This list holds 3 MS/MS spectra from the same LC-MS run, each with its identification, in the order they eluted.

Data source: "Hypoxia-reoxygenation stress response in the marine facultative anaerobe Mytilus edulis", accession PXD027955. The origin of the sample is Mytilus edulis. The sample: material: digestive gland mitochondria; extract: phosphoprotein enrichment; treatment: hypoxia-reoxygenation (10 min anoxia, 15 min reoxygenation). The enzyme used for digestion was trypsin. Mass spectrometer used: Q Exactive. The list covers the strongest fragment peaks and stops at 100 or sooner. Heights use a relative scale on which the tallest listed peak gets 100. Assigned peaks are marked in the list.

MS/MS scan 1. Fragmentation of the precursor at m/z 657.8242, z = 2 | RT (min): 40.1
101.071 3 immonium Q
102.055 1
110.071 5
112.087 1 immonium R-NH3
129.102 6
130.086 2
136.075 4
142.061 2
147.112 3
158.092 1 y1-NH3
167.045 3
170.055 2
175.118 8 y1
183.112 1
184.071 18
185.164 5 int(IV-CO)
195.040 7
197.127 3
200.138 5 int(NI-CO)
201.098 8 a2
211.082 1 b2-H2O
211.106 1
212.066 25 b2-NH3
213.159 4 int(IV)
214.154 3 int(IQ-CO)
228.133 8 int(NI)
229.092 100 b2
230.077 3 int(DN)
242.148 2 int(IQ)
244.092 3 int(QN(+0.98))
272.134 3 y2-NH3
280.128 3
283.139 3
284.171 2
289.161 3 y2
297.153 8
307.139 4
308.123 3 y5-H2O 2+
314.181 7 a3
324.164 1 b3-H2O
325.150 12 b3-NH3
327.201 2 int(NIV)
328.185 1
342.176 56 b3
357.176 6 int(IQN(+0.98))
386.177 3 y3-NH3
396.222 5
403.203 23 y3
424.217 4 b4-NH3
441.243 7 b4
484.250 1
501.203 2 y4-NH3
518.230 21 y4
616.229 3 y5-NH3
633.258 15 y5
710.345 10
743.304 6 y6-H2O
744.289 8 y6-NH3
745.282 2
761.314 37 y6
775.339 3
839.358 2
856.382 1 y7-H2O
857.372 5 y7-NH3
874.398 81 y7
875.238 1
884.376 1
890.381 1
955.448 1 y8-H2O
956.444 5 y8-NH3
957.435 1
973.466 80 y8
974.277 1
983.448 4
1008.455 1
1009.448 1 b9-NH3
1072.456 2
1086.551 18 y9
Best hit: NNIVIQN(+0.98)DNNR (99%)

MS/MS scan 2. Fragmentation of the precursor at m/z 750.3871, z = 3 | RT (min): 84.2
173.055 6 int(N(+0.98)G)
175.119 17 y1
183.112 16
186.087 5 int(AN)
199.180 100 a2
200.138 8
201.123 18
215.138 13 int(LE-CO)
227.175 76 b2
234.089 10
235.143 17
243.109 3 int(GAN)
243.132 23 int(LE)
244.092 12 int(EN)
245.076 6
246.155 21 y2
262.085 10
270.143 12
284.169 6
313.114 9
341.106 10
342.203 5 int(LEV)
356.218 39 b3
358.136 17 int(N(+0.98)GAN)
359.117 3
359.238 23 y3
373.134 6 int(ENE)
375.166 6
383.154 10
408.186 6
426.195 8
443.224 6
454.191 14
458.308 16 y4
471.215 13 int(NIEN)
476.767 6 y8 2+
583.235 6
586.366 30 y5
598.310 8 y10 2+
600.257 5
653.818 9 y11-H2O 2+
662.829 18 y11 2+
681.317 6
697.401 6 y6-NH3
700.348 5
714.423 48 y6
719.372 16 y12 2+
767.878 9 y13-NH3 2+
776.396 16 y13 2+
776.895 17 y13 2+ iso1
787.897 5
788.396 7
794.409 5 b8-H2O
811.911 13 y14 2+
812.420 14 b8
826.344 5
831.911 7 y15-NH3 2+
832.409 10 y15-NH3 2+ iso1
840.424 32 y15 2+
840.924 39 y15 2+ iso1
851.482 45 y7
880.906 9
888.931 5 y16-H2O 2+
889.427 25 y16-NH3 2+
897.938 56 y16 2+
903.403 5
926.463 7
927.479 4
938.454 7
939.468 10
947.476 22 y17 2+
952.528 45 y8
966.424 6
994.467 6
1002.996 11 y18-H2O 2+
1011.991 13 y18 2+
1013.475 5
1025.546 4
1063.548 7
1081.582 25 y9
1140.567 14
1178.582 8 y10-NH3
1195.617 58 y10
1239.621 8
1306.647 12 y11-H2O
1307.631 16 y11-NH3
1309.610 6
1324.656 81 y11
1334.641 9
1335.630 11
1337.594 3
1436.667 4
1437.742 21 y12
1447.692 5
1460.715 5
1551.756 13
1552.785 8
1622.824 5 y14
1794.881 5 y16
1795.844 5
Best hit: ILEVN(+0.98)GANIENETHQQVIAR (99%)

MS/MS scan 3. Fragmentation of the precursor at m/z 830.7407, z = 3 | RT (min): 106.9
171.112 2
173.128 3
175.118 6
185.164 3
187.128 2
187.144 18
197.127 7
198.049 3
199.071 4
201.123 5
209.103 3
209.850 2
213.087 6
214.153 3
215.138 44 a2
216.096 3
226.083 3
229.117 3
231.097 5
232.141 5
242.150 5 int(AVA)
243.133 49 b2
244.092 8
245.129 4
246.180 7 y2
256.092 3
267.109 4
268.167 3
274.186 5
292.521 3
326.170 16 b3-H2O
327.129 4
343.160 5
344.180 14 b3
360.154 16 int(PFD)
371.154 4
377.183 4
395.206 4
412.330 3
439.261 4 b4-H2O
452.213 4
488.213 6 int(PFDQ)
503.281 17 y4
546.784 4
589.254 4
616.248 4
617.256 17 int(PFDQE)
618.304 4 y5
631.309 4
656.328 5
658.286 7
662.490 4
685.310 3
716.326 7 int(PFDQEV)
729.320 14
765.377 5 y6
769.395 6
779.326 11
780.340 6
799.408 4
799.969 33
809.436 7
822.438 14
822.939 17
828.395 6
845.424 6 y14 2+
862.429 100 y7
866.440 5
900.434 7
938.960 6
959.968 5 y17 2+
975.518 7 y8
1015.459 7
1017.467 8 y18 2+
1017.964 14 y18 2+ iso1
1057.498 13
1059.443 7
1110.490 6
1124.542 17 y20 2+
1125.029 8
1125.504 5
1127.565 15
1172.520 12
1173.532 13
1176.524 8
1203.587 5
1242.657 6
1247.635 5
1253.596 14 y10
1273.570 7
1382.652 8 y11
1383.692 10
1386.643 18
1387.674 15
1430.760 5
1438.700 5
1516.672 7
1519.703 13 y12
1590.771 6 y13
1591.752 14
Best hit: IETLN(+0.98)GTAVAHEDYIPFDQEVK (90%)